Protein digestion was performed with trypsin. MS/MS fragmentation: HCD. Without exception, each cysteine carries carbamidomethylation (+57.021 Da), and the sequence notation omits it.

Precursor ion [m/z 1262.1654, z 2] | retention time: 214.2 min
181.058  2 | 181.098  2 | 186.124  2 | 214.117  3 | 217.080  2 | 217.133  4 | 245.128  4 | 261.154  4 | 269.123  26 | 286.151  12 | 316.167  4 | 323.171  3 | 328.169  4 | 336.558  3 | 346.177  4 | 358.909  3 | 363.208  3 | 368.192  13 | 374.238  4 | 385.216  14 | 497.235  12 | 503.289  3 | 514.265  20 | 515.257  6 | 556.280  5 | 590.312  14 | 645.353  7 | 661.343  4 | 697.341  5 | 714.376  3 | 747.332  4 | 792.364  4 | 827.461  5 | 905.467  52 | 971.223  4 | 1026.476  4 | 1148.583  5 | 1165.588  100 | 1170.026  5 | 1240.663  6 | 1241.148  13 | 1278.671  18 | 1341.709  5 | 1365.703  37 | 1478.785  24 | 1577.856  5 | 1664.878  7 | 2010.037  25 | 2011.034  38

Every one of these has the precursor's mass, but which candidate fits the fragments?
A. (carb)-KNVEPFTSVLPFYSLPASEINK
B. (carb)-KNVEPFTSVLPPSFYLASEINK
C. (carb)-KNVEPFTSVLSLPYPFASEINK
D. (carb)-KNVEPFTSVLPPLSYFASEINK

C, sequence (carb)-KNVEPFTSVLSLPYPFASEINK. Matched ions (b and y): 13 for A, 13 for B, 16 for C and 13 for D.

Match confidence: secure, 98%
Explained peaks: 261.154 -> y2, 374.238 -> y3, 503.289 -> y4, 590.312 -> y5, 661.343 -> y6, 905.467 -> y8, 1165.588 -> y10, 1278.671 -> y11, 1365.703 -> y12, 1478.785 -> y13, 1577.856 -> y14, 1664.878 -> y15, 2010.037 -> y18, 286.151 -> b2, 385.216 -> b3, 514.265 -> b4, 269.123 -> b2-NH3, 368.192 -> b3-NH3, 497.235 -> b4-NH3, 1341.709 -> b12-NH3, 186.124 -> int. NV-CO, 214.117 -> int. NV, 217.080 -> int. SE, 217.133 -> int. PF-CO, 245.128 -> int. PF, 316.167 -> int. PFA, 346.177 -> int. PFT, 2011.034 -> y18 M+1